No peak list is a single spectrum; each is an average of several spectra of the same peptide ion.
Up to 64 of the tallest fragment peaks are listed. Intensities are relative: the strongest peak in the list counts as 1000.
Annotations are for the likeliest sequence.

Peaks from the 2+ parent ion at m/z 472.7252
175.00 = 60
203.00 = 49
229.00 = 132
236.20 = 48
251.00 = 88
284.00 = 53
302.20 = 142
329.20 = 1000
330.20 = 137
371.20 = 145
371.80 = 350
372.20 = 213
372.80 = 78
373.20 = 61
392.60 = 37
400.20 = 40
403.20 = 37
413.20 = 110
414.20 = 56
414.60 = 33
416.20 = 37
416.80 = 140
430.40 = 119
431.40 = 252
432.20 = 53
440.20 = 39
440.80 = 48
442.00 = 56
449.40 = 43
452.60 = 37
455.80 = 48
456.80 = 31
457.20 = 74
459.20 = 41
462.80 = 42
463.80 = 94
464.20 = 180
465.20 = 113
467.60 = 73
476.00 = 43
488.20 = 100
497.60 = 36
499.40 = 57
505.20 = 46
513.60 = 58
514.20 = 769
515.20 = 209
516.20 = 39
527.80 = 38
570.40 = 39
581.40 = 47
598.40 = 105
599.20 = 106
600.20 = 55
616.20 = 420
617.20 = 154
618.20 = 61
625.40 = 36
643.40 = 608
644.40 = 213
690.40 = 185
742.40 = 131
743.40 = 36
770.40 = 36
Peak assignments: 203.00 b2, 302.20 b3, 329.20 y3, 371.80 y7²⁺, 413.20 b4-H2O, 431.40 b4, 432.20 b4 M+1, 440.20 y4-NH3, 457.20 y4, 463.80 p-H2O²⁺, 488.20 b5, 514.20 y5, 515.20 y5 M+1, 598.40 b6-H2O, 599.20 b6-NH3, 600.20 b6-NH3 M+1, 616.20 b6, 617.20 b6 M+1, 625.40 y6-H2O, 643.40 y6, 644.40 y6 M+1, 742.40 y7, 743.40 y7 M+1, 770.40 b8
Proposed peptide: SDVEGQPGR (0.99)
Mods: none
Bonds covered: 6 of 8
Order taken from the database: S1-D2, P7-G8

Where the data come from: The sample under study is from Danio rerio. Precursor fragmentation: CID. MS2 resolution: low (0.5 m/z tolerance).